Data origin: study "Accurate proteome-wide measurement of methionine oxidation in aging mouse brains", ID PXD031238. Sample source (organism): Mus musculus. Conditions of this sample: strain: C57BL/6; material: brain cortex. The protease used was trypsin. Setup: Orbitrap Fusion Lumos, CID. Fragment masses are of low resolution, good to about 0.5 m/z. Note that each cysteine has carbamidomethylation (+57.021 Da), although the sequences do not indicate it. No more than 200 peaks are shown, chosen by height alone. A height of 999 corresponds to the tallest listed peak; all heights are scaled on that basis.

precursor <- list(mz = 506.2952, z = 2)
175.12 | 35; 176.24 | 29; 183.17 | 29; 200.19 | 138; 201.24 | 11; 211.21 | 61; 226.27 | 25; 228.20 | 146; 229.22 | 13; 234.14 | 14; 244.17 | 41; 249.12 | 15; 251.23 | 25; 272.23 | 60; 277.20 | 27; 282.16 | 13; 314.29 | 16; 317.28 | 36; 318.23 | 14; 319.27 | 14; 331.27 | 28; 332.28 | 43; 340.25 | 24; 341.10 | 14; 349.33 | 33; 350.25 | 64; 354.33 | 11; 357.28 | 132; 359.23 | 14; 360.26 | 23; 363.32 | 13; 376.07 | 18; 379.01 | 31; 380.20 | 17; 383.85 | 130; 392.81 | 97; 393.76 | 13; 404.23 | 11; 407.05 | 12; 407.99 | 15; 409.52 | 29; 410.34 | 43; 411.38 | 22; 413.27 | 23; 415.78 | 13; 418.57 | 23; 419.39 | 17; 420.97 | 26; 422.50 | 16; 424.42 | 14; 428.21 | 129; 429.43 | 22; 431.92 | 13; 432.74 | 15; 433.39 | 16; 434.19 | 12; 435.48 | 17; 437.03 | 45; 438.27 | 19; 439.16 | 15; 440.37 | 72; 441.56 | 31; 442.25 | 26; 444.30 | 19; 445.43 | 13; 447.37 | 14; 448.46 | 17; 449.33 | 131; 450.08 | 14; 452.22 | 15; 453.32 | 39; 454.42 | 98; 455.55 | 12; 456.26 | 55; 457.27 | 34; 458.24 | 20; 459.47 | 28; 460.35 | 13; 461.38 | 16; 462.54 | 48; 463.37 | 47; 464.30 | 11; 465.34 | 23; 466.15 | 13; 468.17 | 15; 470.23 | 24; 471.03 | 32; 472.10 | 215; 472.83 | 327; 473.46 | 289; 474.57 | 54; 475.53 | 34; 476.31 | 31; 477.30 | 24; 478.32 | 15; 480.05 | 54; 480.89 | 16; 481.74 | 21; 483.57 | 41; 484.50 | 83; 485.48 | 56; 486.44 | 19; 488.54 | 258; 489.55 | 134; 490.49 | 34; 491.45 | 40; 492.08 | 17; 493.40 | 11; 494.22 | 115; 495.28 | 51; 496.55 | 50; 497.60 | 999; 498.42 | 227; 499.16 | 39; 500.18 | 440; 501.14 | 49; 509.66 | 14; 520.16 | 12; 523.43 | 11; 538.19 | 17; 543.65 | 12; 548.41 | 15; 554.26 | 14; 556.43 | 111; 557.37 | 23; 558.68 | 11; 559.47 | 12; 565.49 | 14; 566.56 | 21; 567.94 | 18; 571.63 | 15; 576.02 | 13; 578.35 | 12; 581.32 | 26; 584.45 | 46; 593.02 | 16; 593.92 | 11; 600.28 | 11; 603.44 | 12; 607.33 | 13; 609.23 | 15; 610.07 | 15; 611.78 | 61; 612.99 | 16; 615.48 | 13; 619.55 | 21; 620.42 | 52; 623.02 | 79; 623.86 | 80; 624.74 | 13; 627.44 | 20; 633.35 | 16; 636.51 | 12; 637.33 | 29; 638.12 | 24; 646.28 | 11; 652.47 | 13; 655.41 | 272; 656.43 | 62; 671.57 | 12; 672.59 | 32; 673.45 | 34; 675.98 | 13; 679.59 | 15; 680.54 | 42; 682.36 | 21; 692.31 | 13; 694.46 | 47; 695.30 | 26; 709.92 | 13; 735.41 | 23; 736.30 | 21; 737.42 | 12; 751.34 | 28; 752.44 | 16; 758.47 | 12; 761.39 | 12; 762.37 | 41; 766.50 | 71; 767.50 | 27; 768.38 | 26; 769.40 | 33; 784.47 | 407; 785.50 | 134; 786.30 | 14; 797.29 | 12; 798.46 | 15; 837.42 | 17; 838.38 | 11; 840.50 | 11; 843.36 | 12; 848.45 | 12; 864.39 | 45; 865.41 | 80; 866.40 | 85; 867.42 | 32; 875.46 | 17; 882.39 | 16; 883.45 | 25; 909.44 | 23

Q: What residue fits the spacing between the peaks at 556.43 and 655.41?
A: Gap: 98.98 | Match: valine (V) | Residue mass: 99.07

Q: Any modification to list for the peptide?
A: No modification to report.

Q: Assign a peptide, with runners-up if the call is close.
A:
- NLEVKPSPK (confident)

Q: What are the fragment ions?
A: 497.60 = prec-H2O^2, 784.47 = y7, 655.41 = y6, 228.20 = b2, 200.19 = a2, 785.50 = y7 isotope, 357.28 = b3, 449.33 = y8^2, 383.85 = y7-H2O^2, 428.21 = y4, 556.43 = y5, 392.81 = y7^2, 865.41 = b8, 766.50 = y7-H2O, 656.43 = y6 isotope, 211.21 = b2-NH3, 456.26 = b4, 584.45 = b5, 244.17 = y2, 331.27 = y3, 340.25 = b3-NH3, 557.37 = y5 isotope

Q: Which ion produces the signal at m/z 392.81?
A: What appears at m/z 392.81 is y7^2, namely the last 7 residues (EVKPSPK), charge 2+.

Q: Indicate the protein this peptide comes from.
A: Protein DOP1A (Dop1a, Q8BL99), residues 1947 to 1955.

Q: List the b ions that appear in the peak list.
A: b2, b3, b4, b5 and b8.

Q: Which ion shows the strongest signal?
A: m/z 497.60 represents prec-H2O^2, namely the whole peptide after loss of water.